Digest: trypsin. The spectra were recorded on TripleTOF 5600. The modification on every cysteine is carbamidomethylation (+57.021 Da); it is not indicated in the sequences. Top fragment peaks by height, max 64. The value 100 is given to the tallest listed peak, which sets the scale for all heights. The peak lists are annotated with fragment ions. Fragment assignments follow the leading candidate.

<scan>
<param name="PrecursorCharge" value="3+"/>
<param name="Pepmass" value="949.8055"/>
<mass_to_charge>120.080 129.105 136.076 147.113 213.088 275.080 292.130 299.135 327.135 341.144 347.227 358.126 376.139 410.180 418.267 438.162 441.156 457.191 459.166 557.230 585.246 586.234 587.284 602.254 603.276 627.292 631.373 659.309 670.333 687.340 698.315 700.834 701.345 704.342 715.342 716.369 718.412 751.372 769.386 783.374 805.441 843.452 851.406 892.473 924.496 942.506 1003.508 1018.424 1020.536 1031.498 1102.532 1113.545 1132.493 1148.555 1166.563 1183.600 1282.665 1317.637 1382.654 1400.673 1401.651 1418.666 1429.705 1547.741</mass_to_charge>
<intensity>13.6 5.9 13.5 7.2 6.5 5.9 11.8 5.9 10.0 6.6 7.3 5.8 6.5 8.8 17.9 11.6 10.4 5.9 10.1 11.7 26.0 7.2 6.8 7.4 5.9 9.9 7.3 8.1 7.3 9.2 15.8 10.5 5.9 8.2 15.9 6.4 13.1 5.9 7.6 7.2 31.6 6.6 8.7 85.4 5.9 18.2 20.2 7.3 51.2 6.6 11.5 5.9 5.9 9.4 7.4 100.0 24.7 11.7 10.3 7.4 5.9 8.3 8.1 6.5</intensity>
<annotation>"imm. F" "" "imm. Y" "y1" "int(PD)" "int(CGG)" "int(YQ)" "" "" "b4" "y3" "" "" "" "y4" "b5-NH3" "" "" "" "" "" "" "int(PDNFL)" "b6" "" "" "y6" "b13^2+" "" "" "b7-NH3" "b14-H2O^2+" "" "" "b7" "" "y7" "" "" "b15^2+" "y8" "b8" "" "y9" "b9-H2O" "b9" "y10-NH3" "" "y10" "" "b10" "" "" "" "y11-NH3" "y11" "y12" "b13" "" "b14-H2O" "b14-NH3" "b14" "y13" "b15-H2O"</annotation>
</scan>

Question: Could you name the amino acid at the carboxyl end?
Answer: That is lysine (K).

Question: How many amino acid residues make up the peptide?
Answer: Residues: 27.

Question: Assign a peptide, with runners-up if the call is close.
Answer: AGPDNFLKVCGGTTFVYQSSSNVATVK, near certain, 99%

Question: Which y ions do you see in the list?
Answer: y1, y3, y4, y6, y7, y8, y9, y10, y11, y12 and y13.

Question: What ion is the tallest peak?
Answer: Peak at m/z 1183.600, assigned y11: the last 11 residues (YQSSSNVATVK), charge 1+.

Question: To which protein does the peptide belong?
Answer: Seminal plasma sperm motility inhibitor (SPMI, Q28920), residues 86 to 112 (other genes whose proteins hold it: 11).

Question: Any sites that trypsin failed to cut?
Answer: 1, after K8.